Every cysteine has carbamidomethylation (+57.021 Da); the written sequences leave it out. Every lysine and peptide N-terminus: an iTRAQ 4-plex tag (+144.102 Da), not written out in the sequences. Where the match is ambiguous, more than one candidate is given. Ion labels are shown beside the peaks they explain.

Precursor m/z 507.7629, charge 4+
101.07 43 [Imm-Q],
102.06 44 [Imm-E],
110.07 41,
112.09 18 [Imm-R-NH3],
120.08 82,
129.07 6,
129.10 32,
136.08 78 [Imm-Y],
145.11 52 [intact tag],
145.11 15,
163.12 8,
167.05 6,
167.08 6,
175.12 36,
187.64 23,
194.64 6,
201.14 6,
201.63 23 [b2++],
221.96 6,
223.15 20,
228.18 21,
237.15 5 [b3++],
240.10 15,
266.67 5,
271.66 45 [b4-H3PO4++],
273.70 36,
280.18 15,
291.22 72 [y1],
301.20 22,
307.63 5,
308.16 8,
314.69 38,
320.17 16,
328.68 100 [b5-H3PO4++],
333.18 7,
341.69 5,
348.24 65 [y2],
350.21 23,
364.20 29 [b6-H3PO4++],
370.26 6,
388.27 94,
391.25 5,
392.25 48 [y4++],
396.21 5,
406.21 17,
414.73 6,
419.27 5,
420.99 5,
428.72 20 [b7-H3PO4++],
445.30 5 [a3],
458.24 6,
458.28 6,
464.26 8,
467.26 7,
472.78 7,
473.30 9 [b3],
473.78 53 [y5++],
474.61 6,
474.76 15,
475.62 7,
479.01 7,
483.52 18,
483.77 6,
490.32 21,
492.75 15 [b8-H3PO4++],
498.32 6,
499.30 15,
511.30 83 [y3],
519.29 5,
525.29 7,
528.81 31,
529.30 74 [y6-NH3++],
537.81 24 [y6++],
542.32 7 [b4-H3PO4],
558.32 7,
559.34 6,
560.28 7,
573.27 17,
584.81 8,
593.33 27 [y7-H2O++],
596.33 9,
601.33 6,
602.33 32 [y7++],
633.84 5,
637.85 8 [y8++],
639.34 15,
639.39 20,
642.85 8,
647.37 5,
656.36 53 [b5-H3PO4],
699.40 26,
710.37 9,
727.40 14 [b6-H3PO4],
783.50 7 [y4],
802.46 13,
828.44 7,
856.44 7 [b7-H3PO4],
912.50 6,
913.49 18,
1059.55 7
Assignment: RTAS[+79.9663]NAEQYKYGK
Posterior probability: 99%
Formula: C77[13C]9H139N23[15N]3O28P | Theoretical neutral mass: 2027.0203 Da | Precursor error: +1.1 ppm | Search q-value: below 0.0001 | Organism: Mus musculus | Precursor neutral mass: 2027.022 Da

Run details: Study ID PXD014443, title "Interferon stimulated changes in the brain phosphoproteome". Material from Mus musculus was analysed. Conditions of this sample: material: primary astrocytes; extract: singly phosphorylated peptides; fraction: 2. The protease here was trypsin. MS used: Q Exactive.